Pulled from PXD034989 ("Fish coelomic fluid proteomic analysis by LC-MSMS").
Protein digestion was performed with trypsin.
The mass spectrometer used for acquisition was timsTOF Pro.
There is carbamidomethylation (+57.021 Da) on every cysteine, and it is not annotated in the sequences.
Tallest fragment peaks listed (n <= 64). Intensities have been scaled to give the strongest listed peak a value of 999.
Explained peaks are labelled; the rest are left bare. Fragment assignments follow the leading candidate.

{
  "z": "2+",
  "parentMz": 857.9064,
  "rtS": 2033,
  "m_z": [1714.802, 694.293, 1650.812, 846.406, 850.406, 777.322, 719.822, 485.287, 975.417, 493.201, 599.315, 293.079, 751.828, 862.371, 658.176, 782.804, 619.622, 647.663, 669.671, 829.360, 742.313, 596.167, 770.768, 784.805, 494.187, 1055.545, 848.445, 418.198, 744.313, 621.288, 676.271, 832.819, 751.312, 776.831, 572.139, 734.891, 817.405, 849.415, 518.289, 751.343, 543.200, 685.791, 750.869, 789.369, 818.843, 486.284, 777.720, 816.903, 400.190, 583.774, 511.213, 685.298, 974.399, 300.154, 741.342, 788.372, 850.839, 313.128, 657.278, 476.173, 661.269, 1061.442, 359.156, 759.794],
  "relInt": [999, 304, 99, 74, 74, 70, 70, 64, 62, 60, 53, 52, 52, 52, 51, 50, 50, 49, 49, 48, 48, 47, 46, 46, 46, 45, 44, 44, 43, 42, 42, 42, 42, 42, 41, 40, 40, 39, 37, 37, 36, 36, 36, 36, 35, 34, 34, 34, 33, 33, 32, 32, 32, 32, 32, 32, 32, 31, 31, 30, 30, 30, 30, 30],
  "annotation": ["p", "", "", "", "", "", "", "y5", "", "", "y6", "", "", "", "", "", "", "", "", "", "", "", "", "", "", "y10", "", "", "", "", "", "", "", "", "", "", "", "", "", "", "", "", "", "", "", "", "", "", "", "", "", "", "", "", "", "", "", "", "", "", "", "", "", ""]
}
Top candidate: TPAENM(ox)EVEVNPGGVR, 0.60
Precursor neutral mass: 1713.798 Da